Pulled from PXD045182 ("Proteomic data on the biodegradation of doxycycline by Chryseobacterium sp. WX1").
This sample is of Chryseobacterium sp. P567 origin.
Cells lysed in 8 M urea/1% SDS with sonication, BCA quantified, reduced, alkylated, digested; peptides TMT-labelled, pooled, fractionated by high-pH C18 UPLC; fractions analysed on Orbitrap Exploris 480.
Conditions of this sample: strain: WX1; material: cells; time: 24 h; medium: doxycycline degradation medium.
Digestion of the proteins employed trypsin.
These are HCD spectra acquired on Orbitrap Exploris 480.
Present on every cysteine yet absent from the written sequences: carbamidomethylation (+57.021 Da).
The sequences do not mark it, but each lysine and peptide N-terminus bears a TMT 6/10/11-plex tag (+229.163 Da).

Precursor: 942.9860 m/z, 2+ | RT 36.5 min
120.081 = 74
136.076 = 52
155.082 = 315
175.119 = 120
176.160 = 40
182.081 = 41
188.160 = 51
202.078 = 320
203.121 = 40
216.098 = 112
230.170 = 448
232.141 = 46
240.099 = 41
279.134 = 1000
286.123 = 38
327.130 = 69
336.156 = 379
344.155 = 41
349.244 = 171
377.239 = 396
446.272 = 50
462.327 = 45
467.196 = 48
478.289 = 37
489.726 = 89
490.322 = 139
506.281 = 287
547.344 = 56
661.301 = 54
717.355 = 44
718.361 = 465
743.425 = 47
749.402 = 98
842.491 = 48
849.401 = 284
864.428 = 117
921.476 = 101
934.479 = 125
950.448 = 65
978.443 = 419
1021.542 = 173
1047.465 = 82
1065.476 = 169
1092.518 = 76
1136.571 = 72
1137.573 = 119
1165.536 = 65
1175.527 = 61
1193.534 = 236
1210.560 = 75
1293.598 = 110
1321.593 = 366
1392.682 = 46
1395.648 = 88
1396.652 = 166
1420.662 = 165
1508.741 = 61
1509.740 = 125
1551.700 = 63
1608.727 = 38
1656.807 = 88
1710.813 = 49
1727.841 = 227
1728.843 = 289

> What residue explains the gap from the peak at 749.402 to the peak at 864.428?
The peaks are 115.026 apart, matching aspartate (D) with residue mass 115.027.

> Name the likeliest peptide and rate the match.
FIGSDDNNFTVTLGR (almost certain)

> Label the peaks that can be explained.
120.081 = immonium F | 175.119 = y1 | 230.170 = whole tag | 232.141 = y2 | 349.244 = a1 | 377.239 = b1 | 446.272 = y4 | 462.327 = a2 | 490.322 = b2 | 547.344 = b3 | 661.301 = y12-NH3++ | 749.402 = b5 | 864.428 = b6 | 934.479 = precursor-NH3++ | 1021.542 = y9 | 1092.518 = b8 | 1136.571 = y10 | 1321.593 = y12-NH3 | 1395.648 = y13 | 1508.741 = y14

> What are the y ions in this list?
y1, y2, y4, y9, y10, y13 and y14.